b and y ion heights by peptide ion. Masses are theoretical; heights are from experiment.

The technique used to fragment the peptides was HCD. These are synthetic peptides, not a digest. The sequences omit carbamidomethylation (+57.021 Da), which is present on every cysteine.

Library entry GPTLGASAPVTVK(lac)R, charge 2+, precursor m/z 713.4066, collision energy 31
155.0815, Intensität 29 <b2>
175.1190, Intensität 36 <y1>
256.1292, Intensität 53 <b3>
369.2133, Intensität 11 <b4>
375.2350, Intensität 9 <y2>
421.7584, Intensität 2 <y7++>
426.2347, Intensität 4 <b5>
465.2744, Intensität 1 <y8++>
474.3035, Intensität 5 <y3>
575.3511, Intensität 3 <y4>
584.3038, Intensität 6 <b7>
655.3409, Intensität 4 <b8>
674.4196, Intensität 1 <y5>
684.8959, Intensität 3 <y13++>
771.4723, Intensität 83 <y6>
842.5094, Intensität 35 <y7>
851.4622, Intensität 1 <b10>
929.5414, Intensität 59 <y8>
1000.5786, Intensität 34 <y9>
1057.6000, Intensität 100 <y10>
1170.6841, Intensität 19 <y11>
1271.7318, Intensität 15 <y12>

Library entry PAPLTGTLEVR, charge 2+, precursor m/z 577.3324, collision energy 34
169.0972, Intensität 26 <b2>
175.1190, Intensität 11 <y1>
266.1499, Intensität 4 <b3>
274.1874, Intensität 16 <y2>
379.2340, Intensität 2 <b4>
388.2191, Intensität 1 <y7++>
403.2299, Intensität 2 <y3>
493.2875, Intensität 30 <y9++>
516.3140, Intensität 4 <y4>
528.8060, Intensität 3 <y10++>
617.3617, Intensität 5 <y5>
674.3832, Intensität 33 <y6>
775.4308, Intensität 100 <y7>
888.5149, Intensität 36 <y8>
985.5677, Intensität 62 <y9>
1056.6047, Intensität 10 <y10>

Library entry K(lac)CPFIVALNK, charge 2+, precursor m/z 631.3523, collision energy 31
147.1128, Intensität 9 <y1>
261.1557, Intensität 32 <y2>
374.2398, Intensität 12 <y3>
445.2769, Intensität 22 <y4>
451.2789, Intensität 6 <y8++>
458.2068, Intensität 9 <b3>
544.3453, Intensität 32 <y5>
657.4294, Intensität 13 <y6>
804.4978, Intensität 12 <y7>
817.4277, Intensität 5 <b6>
901.5505, Intensität 100 <y8>
1001.5488, Intensität 1 <b8>

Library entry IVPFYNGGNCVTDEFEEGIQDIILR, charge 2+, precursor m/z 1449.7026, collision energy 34
175.1190, Intensität 92 <y1>
213.1598, Intensität 25 <b2>
288.2030, Intensität 69 <y2>
310.2125, Intensität 26 <b3>
401.2871, Intensität 45 <y3>
514.3712, Intensität 100 <y4>
757.4567, Intensität 30 <y6>
927.5622, Intensität 83 <y8>
1056.6047, Intensität 51 <y9>
1185.6473, Intensität 41 <y10>
1332.7158, Intensität 48 <y11>
1461.7584, Intensität 58 <y12>
1576.7853, Intensität 42 <y13>
1677.8330, Intensität 61 <y14>

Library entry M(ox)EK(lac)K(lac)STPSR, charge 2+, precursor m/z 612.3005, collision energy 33
175.1190, Intensität 16 <y1>
262.1510, Intensität 5 <y2>
277.0853, Intensität 12 <b2>
359.2037, Intensität 66 <y3>
460.2514, Intensität 33 <y4>
474.2614, Intensität 18 <y7++>
477.2014, Intensität 40 <b3>
547.2834, Intensität 100 <y5>
677.3174, Intensität 8 <b4>
747.3995, Intensität 93 <y6>
947.5156, Intensität 59 <y7>
962.4500, Intensität 5 <b7>
1076.5582, Intensität 17 <y8>

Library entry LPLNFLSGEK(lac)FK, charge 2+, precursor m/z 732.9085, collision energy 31
147.1128, Intensität 25 <y1>
211.1441, Intensität 100 <b2>
294.1812, Intensität 30 <y2>
324.2282, Intensität 3 <b3>
438.2711, Intensität 17 <b4>
494.2973, Intensität 24 <y3>
585.3395, Intensität 13 <b5>
623.3399, Intensität 15 <y4>
676.3665, Intensität 47 <y11++>
680.3614, Intensität 37 <y5>
698.4236, Intensität 3 <b6>
767.3934, Intensität 68 <y6>
880.4775, Intensität 62 <y7>
971.5197, Intensität 9 <b9>
1027.5459, Intensität 23 <y8>
1141.5887, Intensität 50 <y9>
1171.6357, Intensität 1 <b10>
1254.6729, Intensität 22 <y10>
1351.7256, Intensität 13 <y11>

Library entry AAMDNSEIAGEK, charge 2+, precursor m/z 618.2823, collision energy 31
143.0815, Intensität 85 <b2>
147.1128, Intensität 100 <y1>
274.1220, Intensität 10 <b3>
276.1554, Intensität 31 <y2>
333.1768, Intensität 40 <y3>
367.1900, Intensität 2 <y7++>
404.2140, Intensität 52 <y4>
503.1919, Intensität 1 <b5>
517.2980, Intensität 33 <y5>
547.2451, Intensität 23 <y10++>
582.7637, Intensität 2 <y11++>
646.3406, Intensität 34 <y6>
733.3727, Intensität 29 <y7>
832.3505, Intensität 4 <b8>
847.4156, Intensität 43 <y8>
962.4425, Intensität 100 <y9>
1093.4830, Intensität 35 <y10>
1164.5201, Intensität 2 <y11>

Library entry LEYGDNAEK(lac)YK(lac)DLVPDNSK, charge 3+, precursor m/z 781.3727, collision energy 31
147.1128, Intensität 10 <y1>
234.1448, Intensität 6 <y2>
243.1339, Intensität 13 <b2>
280.6374, Intensität 5 <y5++>
330.1716, Intensität 5 <y6++>
348.1878, Intensität 16 <y3>
463.2147, Intensität 8 <y4>
463.2187, Intensität 8 <b4>
544.2852, Intensität 1 <y9++>
560.2675, Intensität 100 <y5>
578.2457, Intensität 3 <b5>
659.3359, Intensität 18 <y6>
763.3257, Intensität 7 <b7>
772.4199, Intensität 2 <y7>
790.3961, Intensität 1 <y12++>
887.4469, Intensität 10 <y8>
940.4496, Intensität 3 <y15++>
940.4517, Intensität 3 <b15++>
1050.4921, Intensität 1 <y17++>
1087.5630, Intensität 10 <y9>
1092.4844, Intensität 1 <b9>
1250.6263, Intensität 1 <y10>
1255.5477, Intensität 1 <b10>
1570.6908, Intensität 2 <b12>

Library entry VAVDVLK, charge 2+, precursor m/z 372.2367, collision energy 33
147.1128, Intensität 81 <y1>
171.1128, Intensität 44 <b2>
260.1969, Intensität 100 <y2>
270.1812, Intensität 2 <b3>
287.1840, Intensität 1 <y5++>
359.2653, Intensität 25 <y3>
385.2082, Intensität 32 <b4>
474.2922, Intensität 30 <y4>
573.3607, Intensität 29 <y5>
644.3978, Intensität 44 <y6>

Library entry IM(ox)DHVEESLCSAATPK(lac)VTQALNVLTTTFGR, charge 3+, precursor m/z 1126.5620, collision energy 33
175.1190, Intensität 100 <y1>
581.3042, Intensität 33 <y5>
1008.5472, Intensität 44 <y9>
1121.6313, Intensität 36 <y10>
1319.1813, Intensität 31 <y24++>
1421.7747, Intensität 70 <y13>
1520.8431, Intensität 35 <y14>
1818.0120, Intensität 62 <y16>

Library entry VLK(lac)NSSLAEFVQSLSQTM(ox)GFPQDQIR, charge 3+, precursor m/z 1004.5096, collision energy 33
175.1190, Intensität 11 <y1>
213.1598, Intensität 3 <b2>
288.2030, Intensität 6 <y2>
330.1772, Intensität 1 <y5++>
378.7036, Intensität 3 <y6++>
407.7371, Intensität 1 <b7++>
413.2758, Intensität 11 <b3>
416.2616, Intensität 14 <y3>
443.2556, Intensität 2 <b8++>
452.2378, Intensität 1 <y7++>
507.7769, Intensität 3 <b9++>
527.3188, Intensität 2 <b4>
531.2885, Intensität 7 <y4>
581.3112, Intensität 2 <b10++>
614.3508, Intensität 2 <b5>
659.3471, Intensität 3 <y5>
701.3828, Intensität 2 <b6>
738.3907, Intensität 2 <b13++>
756.3999, Intensität 100 <y6>
814.4669, Intensität 3 <b7>
885.5040, Intensität 3 <b8>
903.4683, Intensität 7 <y7>
960.4897, Intensität 27 <y8>
1014.5466, Intensität 9 <b9>
1107.5251, Intensität 9 <y9>
1161.6150, Intensität 5 <b10>
1208.5729, Intensität 11 <y10>
1260.6835, Intensität 2 <b11>
1336.6315, Intensität 5 <y11>
1423.6635, Intensität 11 <y12>
1456.7266, Intensität 1 <y25++>
1536.7476, Intensität 2 <y13>
1623.7795, Intensität 3 <y14>
1751.8381, Intensität 2 <y15>